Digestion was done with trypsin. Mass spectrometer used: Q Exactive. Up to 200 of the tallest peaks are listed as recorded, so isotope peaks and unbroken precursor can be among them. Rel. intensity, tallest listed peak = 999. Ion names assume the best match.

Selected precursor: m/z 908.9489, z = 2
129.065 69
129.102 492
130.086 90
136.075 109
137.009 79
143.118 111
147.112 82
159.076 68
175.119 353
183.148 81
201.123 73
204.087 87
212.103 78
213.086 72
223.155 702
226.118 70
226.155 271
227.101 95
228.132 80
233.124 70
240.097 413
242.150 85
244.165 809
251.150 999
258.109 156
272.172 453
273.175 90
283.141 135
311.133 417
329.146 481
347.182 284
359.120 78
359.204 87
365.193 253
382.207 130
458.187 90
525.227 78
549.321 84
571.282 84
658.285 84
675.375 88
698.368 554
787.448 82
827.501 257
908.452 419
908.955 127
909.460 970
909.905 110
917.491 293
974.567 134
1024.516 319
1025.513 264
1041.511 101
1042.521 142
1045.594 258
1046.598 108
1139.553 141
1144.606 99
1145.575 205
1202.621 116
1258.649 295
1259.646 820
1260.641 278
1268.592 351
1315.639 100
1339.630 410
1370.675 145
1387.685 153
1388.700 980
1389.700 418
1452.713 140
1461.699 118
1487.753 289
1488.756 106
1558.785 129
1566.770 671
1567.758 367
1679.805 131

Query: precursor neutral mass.
That works out to 1815.883 Da: (m/z − 1.00728) × 2.

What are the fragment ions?
175.119 y1 +R, 1024.516 y8, 1139.553 y9 +N[Deamidated], 1268.592 y10 +E, 1339.630 y11 +A, 1452.713 y12 +L, 1566.770 y13 +N, 251.150 b2 +HL, 365.193 b3 +N, 549.321 b5 +LA, 347.182 b3-H2O, 1461.699 b13-H2O, 223.155 a2, 908.955 precursor 2+, 136.075 imm Y, 1025.513 y8 13C

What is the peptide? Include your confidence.
HLNLAEN[Deamidated]SSYIHVYR
Assignment confidence: high, 98%

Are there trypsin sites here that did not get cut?
Missed cleavages: none.